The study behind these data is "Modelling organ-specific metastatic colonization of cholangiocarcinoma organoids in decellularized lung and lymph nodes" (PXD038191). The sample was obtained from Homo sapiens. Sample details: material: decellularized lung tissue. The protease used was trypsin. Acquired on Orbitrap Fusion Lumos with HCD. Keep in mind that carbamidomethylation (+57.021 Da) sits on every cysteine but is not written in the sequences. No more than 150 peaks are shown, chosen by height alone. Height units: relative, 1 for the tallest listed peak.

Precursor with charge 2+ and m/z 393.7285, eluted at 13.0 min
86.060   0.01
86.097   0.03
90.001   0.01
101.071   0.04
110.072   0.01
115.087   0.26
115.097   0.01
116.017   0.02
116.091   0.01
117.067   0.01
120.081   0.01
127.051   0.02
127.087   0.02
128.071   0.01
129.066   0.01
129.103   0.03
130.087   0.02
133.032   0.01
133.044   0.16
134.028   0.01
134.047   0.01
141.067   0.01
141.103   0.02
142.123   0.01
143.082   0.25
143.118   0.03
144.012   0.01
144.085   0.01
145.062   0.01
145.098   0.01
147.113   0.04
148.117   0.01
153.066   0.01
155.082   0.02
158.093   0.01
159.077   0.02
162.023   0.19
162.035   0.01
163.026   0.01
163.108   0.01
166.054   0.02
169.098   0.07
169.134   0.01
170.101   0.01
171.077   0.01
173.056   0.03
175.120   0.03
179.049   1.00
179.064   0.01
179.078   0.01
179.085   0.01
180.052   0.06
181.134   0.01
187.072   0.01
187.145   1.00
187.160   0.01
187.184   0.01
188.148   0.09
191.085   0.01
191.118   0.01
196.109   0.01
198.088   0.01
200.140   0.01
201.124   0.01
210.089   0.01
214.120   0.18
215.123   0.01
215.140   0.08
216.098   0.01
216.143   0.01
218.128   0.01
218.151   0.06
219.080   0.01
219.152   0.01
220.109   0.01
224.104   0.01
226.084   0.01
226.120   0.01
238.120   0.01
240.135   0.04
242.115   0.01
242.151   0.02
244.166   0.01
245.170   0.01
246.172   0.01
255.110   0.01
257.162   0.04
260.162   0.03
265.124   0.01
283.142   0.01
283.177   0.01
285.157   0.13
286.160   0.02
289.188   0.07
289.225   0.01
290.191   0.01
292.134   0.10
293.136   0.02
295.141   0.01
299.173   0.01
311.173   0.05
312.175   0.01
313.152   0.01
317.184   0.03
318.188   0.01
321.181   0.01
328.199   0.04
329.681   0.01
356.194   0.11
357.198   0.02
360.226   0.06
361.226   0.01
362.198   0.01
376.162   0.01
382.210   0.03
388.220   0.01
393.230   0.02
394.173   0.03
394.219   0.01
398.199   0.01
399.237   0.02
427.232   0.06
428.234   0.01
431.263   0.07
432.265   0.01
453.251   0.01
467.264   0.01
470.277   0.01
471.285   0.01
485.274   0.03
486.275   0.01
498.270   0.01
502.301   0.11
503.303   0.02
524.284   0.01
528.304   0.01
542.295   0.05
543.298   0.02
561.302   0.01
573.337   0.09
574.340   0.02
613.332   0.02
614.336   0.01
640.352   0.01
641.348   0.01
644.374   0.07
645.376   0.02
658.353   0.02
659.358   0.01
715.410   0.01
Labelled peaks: y1 at 147.113, y2 at 218.151, y3 at 289.188, y4 at 360.226, y5 at 431.263, y6 at 502.301, y7 at 573.337, y8 at 644.374, y9 at 715.410, b2 at 143.082, b3 at 214.120, b4 at 285.157, b5 at 356.194, b6 at 427.232, b7 at 498.270, y1-H2O at 129.103, y1-NH3 at 130.087, y2-H2O at 200.140, y2-NH3 at 201.124, y6-NH3 at 485.274, b3-H2O at 196.109, a2 at 115.087, a4 at 257.162, a5 at 328.199, a6 at 399.237, a7 at 470.277, a2 13C at 116.091, b2 13C at 144.085, y1 13C at 148.117, b3 13C at 215.123, y2 13C at 219.152, b4 13C at 286.160, y3 13C at 290.191, b5 13C at 357.198, y4 13C at 361.226, b6 13C at 428.234, y5 13C at 432.265, a7 13C at 471.285, y6-NH3 13C at 486.275, y6 13C at 503.303, y7 13C at 574.340, y8 13C at 645.376
Best match: AAAAAAAAAK
Reliability: very high
Other candidates: none found
PTMs: none; Intensity explained: 33%; Cleavages seen: 9 of 9; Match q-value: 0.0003; Precursor neutral mass: 785.442 Da; Residues the ladder does not order: none